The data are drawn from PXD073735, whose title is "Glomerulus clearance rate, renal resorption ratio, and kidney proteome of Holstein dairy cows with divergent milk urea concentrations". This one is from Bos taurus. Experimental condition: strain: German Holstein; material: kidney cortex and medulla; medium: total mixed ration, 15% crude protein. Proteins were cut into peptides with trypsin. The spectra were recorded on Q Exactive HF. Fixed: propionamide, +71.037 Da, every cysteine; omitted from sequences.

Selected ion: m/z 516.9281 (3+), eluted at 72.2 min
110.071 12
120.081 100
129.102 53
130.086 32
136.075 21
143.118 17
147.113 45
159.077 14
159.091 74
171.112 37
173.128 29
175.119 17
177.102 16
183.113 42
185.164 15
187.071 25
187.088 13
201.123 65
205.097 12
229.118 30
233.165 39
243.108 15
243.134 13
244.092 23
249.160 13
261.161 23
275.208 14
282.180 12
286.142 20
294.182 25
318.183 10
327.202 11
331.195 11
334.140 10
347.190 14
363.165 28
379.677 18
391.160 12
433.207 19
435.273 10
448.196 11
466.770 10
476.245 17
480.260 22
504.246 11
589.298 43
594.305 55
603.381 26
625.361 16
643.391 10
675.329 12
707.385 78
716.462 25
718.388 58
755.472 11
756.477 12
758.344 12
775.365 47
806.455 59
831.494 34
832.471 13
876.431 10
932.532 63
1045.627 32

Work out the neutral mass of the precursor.
Take the m/z, subtract 1.00728, multiply what remains by 3, and you get 1547.762 Da.

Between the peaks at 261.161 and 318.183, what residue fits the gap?
The observed gap, 57.022, agrees with the residue mass of glycine (G), 57.021.

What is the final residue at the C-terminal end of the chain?
Lysine, K.

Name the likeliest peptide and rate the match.
FLGDIEVWNQAEK (very strong, 99%)

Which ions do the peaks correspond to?
y1+ 147.113; y3+ 347.190; y5+ 589.298; y6+ 775.365; b2+ 261.161; b3+ 318.183; b4+ 433.207; b6+ 675.329; y1-H2O+ 129.102; y1-NH3+ 130.086; y5-H2O++ 286.142; y6-NH3+ 758.344; y6-NH3++ 379.677; a2+ 233.165; immonium F 120.081; immonium W 159.091
Likely interfering peptide: IGEGFLTDLSQLKK [z=3] - b2+ 171.112; y2+ 275.208; b5+ 504.246; y5+ 603.381; y6+ 716.462; y7+ 831.494; y9+ 1045.627